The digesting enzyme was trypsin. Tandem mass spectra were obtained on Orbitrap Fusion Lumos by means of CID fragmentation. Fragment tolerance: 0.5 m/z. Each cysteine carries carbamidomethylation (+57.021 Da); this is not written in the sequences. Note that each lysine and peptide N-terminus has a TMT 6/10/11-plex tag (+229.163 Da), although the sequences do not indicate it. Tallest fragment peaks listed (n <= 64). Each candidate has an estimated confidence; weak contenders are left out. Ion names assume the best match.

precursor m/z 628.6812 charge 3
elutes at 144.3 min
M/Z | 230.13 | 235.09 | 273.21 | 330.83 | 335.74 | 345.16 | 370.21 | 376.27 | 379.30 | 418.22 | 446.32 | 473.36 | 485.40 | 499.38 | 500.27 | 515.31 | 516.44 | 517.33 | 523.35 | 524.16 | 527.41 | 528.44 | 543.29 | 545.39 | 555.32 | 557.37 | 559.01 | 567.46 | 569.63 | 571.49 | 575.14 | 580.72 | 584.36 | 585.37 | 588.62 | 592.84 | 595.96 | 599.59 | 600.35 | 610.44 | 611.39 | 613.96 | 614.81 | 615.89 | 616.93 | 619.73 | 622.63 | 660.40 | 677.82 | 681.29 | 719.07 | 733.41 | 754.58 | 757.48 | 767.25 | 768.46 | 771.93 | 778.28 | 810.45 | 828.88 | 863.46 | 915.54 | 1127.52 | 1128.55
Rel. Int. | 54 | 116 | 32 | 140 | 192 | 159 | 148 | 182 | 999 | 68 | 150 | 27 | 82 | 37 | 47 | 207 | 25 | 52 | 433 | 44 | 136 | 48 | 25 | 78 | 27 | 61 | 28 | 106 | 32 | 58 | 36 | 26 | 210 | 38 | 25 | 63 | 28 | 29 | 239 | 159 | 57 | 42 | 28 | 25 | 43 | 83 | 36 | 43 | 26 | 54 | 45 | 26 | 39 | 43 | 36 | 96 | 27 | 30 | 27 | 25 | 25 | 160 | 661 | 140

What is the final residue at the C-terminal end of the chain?
K = lysine.

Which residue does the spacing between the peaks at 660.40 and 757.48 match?
Delta = 97.08; match: proline (P) (residue mass 97.05).

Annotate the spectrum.
330.83  y3^2+
376.27  y1
379.30  y4^2+
485.40  y6^2+
523.35  y2
524.16  y2 iso1
555.32  b7-H2O^2+
559.01  y7^2+
660.40  y3
757.48  y4
768.46  b4
915.54  b5
1127.52  b7
1128.55  b7 iso1

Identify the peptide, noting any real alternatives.
MFFLFPDPHFK - high, 98%